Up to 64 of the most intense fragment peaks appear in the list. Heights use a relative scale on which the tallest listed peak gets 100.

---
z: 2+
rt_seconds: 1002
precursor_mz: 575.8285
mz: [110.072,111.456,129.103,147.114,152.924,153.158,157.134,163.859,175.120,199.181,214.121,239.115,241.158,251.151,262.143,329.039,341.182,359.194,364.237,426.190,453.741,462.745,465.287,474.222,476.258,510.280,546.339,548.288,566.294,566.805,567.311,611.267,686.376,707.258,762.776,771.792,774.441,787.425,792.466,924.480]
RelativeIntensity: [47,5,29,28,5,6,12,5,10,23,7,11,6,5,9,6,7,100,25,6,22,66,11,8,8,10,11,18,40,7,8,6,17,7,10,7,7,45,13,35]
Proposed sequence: IIHTVIDPDK (prob. 70%); or ILHTVIDPDK (prob. 30%)
Peak identities (first sequence): 110.07 -> immonium H | 129.10 -> y1-18 | 147.11 -> y1 | 199.18 -> a2 | 239.12 -> HT internal | 251.15 -> IH internal | 262.14 -> y2 | 341.18 -> y3-18 | 359.19 -> y3 | 364.24 -> b3 | 453.74 -> y8-18^2 | 462.75 -> y8^2 | 465.29 -> b4 | 474.22 -> y4 | 510.28 -> y9-18^2 | 546.34 -> b5-18 | 567.31 -> precursor-17^2 | 686.38 -> y6 | 787.43 -> y7 | 792.47 -> b7 | 924.48 -> y8

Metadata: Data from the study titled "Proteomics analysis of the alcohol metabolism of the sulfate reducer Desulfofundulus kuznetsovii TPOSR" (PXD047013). The sample derives from Desulfofundulus sp. TPOSR. Conditions of this sample: strain: TPOSR (DSM 110707); genome: GCF_011393055.1; material: cells; treatment: lactate (20 mM) as electron donor; time: mid-exponential phase. The digestion used trypsin. The instrument in this experiment was Orbitrap Exploris 480; ions were fragmented by HCD.